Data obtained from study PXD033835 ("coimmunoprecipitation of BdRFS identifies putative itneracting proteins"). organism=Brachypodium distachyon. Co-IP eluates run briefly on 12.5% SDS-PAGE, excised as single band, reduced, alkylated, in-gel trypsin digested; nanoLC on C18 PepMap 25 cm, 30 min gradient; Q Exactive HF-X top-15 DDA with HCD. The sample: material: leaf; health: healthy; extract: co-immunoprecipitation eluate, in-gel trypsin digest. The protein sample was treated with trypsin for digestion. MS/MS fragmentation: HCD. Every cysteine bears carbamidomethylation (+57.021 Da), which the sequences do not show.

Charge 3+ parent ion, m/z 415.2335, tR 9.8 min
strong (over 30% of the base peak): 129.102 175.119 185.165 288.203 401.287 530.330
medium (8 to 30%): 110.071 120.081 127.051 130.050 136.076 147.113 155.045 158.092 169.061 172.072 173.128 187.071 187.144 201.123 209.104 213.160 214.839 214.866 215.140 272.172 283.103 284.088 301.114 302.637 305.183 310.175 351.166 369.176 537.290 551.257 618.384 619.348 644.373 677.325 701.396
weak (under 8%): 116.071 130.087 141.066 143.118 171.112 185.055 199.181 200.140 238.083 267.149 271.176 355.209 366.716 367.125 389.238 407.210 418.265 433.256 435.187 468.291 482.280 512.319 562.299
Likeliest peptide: RYLEDVLAHK [90%]
Modifications: none
Chemical formula: C56H90N16O16
Calculated monoisotopic mass: 1242.6721 Da
Precursor mass error: +5.3 ppm
Explained intensity: 14%
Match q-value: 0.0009
Observed mass: 1242.679 Da
Order not fixed by the main ion series: R1-L3, A8-H9
Peak identities: y1 (147.11) | y3 (355.21) | y4 (468.29) | b3 (433.26) | b4 (562.30) | b5 (677.33) | y1-H2O (129.10) | y1-NH3 (130.09) | immonium H (110.07) | immonium Y (136.08)